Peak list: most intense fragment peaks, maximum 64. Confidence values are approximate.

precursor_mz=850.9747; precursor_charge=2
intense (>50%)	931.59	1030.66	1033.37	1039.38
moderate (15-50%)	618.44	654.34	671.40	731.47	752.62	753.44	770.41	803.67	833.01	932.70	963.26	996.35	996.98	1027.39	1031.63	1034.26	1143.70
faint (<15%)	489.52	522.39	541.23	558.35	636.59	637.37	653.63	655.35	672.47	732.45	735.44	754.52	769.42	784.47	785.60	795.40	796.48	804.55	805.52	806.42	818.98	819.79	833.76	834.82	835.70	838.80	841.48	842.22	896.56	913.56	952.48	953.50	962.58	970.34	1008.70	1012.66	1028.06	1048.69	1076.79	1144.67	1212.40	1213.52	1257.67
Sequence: LDNTNIVSILESLAAK (prob. 90%)
Molecular formula: C74H129N19O26 | Monoisotopic mass: 1699.9356 Da | Precursor error: -0.5 ppm | Matched intensity: 46% | Bond coverage: 6 of 15 | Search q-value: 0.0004 | From protein: Serine/threonine-protein kinase ATG1 (ATG1, P53104) | Protein positions: 587-602 | Species: Saccharomyces cerevisiae | Precursor neutral mass: 1699.935 Da | Residues whose order the peaks leave open: L1-T4, S8-I9, E11-K16
Marked peaks: 541.23 b5-NH3, 558.35 b5, 618.44 y6, 654.34 b6-NH3, 655.35 b6-NH3 M+1, 671.40 b6, 672.47 b6 M+1, 731.47 y7, 732.45 y7 M+1, 753.44 b7-NH3, 754.52 b7-NH3 M+1, 770.41 b7, 842.22 precursor-H2O(2+), 913.56 y9-H2O, 931.59 y9, 932.70 y9 M+1, 952.48 b9-H2O, 953.50 b9-NH3, 1012.66 y10-H2O, 1030.66 y10, 1031.63 y10 M+1, 1143.70 y11, 1144.67 y11 M+1, 1257.67 y12

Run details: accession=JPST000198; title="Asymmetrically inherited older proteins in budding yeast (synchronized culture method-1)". Taxon: Saccharomyces cerevisiae. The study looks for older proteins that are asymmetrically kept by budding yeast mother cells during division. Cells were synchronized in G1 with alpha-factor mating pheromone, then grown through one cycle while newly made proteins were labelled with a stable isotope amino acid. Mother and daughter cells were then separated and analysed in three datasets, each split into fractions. Sample conditions: material: mother cells; treatment: alpha-factor synchronization; time: one cell cycle after G1 release; fraction: fraction 3. The digest was prepared with trypsin. Mass spectrometer used: LTQ Orbitrap. Fragment m/z values are accurate only to about 0.5.